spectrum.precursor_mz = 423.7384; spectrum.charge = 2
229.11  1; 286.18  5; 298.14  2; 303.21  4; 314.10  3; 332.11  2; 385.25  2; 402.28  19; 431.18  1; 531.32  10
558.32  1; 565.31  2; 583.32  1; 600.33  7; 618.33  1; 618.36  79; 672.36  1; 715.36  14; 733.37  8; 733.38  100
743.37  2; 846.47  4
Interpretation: IDSEVKR
Certainty: 99%
Modifications: none; Chemical formula: C35H63N11O13; Theoretical neutral mass: 845.4607 Da; Intensity explained: 87%; Bonds covered: 6 of 6; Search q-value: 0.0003; Peptide ends: one end was not made by the enzyme; Stretches of unproven order: none
Fragment annotation: 229.11 is b2, 286.18 is y2-NH3, 298.14 is b3-H2O, 303.21 is y2, 314.10 is int(DSE-H2O), 332.11 is int(DSE), 385.25 is y3-NH3, 402.28 is y3, 431.18 is int(DSEV), 531.32 is y4, 618.36 is y5, 672.36 is b6, 733.38 is y6, 846.47 is prec

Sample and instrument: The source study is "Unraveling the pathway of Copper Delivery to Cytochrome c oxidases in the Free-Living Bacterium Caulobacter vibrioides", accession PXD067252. Taxon: Caulobacter vibrioides NA1000. Sample details: strain: NA1000; material: whole cells. Digest: trypsin. MS/MS acquired on timsTOF Pro.